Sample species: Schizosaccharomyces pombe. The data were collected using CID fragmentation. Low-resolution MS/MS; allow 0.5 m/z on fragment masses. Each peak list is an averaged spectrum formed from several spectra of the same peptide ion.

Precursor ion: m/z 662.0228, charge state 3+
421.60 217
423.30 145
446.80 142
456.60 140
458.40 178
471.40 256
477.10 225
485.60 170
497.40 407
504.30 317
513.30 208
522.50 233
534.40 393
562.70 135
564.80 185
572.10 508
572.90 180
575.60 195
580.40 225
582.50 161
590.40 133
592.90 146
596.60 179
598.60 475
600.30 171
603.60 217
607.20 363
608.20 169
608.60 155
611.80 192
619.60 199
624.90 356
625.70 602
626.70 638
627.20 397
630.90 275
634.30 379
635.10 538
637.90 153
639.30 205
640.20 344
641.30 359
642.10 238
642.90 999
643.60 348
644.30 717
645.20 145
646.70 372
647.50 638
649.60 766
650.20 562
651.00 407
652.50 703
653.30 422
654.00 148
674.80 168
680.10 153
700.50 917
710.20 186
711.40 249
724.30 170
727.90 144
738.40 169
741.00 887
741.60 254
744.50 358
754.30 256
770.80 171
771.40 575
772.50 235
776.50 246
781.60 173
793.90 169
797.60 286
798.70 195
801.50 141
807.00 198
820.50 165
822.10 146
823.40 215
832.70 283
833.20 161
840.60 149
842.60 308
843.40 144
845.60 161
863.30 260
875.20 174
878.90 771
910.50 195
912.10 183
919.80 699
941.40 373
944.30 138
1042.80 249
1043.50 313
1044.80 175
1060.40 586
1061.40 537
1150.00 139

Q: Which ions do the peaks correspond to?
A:
  423.30 y3
  700.50 y5
  771.40 y6
  842.60 y7
  941.40 y8
  741.00 y13++
  797.60 y14++
  504.30 b5
  1043.50 b10
  522.50 b10++
  572.10 b11++
  607.20 b12++
  642.90 b13++
  781.60 b15++
  919.80 b17++
  772.50 y6 isotope

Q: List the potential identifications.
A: GVSFLPNQSIVAAYNYIK
Confidence in the match: 0.99

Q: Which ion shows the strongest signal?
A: Ion: b13++. m/z: 642.90. Corresponds to the first 13 residues (GVSFLPNQSIVAA), charge 2+.